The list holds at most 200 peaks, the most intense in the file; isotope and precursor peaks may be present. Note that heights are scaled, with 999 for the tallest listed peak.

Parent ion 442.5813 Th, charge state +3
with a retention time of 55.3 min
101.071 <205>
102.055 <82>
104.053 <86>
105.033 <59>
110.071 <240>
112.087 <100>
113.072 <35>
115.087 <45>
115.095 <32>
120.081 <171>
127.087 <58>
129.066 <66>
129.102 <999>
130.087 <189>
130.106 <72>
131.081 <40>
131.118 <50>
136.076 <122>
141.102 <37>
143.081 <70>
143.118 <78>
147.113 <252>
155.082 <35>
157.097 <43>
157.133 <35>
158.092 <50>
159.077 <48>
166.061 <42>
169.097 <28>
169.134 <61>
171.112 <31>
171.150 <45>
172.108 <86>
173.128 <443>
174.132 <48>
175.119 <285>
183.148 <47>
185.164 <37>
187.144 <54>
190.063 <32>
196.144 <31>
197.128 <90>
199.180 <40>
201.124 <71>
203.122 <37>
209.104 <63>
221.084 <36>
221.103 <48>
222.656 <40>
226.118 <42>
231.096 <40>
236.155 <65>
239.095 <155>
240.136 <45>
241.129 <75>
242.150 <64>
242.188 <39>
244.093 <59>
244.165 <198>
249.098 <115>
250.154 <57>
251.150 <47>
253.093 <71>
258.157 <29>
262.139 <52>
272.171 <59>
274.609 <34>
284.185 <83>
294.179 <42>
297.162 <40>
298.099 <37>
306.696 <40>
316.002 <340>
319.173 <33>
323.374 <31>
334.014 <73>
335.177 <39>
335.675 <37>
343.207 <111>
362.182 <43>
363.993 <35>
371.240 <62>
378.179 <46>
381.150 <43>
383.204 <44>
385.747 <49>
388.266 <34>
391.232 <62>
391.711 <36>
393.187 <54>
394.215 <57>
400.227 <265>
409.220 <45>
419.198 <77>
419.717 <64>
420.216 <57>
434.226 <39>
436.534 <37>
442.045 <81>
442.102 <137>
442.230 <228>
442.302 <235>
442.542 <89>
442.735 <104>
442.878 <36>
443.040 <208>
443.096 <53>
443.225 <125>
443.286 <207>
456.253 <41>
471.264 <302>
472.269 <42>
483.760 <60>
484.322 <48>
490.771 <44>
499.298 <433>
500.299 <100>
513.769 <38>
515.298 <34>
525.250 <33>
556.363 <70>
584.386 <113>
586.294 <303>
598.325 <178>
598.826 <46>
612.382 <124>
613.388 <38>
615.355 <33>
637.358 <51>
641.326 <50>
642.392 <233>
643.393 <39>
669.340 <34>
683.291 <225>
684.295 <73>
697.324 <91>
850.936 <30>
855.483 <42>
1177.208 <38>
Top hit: TRLQLQDAGPAR, 0.99
Chemical formula: C55H96N20O18 | Calculated monoisotopic mass: 1324.7211 Da | Precursor mass error: +0.7 ppm | Explained intensity: 26% | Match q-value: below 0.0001 | Species: Homo sapiens | Measured neutral mass: 1324.722 Da
Peak assignments:
ion	m/z
Q immonium	101.071
R-NH3 immonium	112.087
y(1)-NH3	158.092
y(3)²⁺	172.108
y(1)	175.119
int AGP	226.118
b(2)-NH3	241.129
int DAG	244.093
b(4)²⁺	250.154
b(2)	258.157
b(5)²⁺	306.696
y(3)	343.207
b(3)	371.240
y(4)-NH3	383.204
y(4)	400.227
b(7)-NH3²⁺	419.717
b(7)-NH3²⁺+i	420.216
y(5)	471.264
y(5)+i	472.269
b(9)-NH3²⁺	483.760
b(4)	499.298
b(4)+i	500.299
a(5)	584.386
y(6)	586.294
b(5)	612.382
b(5)+i	613.388
y(7)-NH3	697.324
b(7)	855.483

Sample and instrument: Species in the dataset: Homo sapiens and Mus musculus. Digestion was done with trypsin. Measurements were performed with Q Exactive as the instrument.